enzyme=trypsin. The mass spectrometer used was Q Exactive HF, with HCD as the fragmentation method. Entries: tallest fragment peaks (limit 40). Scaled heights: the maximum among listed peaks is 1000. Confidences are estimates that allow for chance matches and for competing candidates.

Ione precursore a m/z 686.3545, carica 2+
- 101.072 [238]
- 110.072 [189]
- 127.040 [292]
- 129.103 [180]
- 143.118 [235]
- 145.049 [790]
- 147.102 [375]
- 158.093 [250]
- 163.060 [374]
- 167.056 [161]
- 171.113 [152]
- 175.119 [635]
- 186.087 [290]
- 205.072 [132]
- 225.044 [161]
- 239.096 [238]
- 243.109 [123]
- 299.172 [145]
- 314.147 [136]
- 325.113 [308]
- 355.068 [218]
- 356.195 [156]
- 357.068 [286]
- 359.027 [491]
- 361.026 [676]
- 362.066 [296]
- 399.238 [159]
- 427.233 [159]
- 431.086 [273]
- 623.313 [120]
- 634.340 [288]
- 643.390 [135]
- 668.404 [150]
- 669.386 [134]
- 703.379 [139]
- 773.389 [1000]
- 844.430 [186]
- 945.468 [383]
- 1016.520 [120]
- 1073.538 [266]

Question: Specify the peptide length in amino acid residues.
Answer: Residue count: 15.

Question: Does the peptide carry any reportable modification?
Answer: None to report.

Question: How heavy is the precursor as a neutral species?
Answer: Neutral mass = 2 × (m/z − 1.00728) = 1370.694 Da.

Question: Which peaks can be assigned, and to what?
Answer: 175.119 y1 +R | 773.389 y8 | 844.430 y9 +A | 945.468 y10 +T | 1016.520 y11 +A | 1073.538 y12 +G | 171.113 b2 +AV | 299.172 b3 +Q | 356.195 b4 +G | 427.233 b5 +A | 158.093 y1-NH3 | 143.118 a2 | 399.238 a5 | 101.072 immonium Q

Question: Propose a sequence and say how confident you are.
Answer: AVQGATAPGTAANSR, very high, 99%

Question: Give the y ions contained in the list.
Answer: y1, y8, y9, y10, y11 and y12.

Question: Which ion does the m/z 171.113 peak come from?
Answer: The peak at m/z 171.113 comes from b2, that is, the first 2 residues (AV), charge 1+.

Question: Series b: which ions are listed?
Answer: b2, b3, b4 and b5.

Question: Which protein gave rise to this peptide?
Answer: 1,3-beta-glucan synthase (CHLRE_03g198200v5, A0A2K3DYT3), residues 1409 to 1423.